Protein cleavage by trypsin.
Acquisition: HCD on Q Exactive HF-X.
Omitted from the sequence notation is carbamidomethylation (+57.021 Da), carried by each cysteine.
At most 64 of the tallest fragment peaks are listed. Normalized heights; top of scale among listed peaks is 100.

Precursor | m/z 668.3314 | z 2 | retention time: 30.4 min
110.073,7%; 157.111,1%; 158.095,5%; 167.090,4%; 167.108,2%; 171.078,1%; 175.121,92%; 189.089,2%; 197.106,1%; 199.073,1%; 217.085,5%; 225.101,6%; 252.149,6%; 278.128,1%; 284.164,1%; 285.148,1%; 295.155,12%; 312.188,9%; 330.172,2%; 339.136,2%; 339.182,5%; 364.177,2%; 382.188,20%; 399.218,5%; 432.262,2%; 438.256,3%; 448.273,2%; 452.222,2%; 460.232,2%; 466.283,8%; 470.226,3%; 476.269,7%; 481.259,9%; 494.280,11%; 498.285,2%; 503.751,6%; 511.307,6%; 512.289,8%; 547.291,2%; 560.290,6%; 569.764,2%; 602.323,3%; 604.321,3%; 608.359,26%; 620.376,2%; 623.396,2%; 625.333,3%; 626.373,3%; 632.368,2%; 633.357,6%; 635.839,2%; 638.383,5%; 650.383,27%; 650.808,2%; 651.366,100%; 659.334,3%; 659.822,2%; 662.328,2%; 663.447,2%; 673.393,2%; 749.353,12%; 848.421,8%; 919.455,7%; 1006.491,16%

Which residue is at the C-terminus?
Arginine, i.e. R.

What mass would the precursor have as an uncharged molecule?
1334.648 Da, where the mass equals 2 times (m/z − 1.00728).

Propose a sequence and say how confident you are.
  N(+0.98)TISAVSDDKER 98%

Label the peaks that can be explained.
157.111 y1-H2O
158.095 y1-NH3
175.121 y1
189.089 a2
199.073 b2-H2O
217.085 b2
330.172 b3
432.262 y3
460.232 y8^2
470.226 b5-H2O
503.751 y9^2
547.291 y4
560.290 y10^2
659.822 prec-NH3^2
749.353 y6
848.421 y7
919.455 y8
1006.491 y9

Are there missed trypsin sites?
Missed after K10; count 1.

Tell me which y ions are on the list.
y1, y3, y4, y6, y7, y8, y9 and y10.

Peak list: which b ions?
b2 and b3.